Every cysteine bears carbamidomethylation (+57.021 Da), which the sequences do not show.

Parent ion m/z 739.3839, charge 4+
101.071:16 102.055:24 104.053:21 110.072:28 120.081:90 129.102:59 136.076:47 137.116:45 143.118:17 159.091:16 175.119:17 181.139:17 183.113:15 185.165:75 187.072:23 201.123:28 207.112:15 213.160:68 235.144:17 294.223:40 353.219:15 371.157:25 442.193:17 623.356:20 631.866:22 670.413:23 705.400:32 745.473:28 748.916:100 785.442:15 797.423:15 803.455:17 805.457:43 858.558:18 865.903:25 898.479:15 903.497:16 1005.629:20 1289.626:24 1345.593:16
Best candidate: KLISEVDSDGDGEISFQEFLTAAKKAR [fairly high]
Mods: none; Elemental formula: C129H208N34O45; Precursor error: +1.1 ppm; Bonds covered: 10 of 26; Taxon: Homo sapiens
Peak annotations: immonium Q (101.071), immonium E (102.055), immonium F (120.081), y1 (175.119), y11-NH3^2+ (623.356), y11^2+ (631.866), b6 (670.413), y12^2+ (705.400), y7 (745.473), y13^2+ (748.916), b7 (785.442), y14^2+ (805.457), y8 (858.558), y9 (1005.629)

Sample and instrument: The material is from Homo sapiens. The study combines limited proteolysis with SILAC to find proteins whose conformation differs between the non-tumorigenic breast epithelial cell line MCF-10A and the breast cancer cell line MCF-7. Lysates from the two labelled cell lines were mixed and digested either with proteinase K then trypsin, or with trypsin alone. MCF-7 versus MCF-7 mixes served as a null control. Digested with trypsin. Note that fragmentation was by HCD.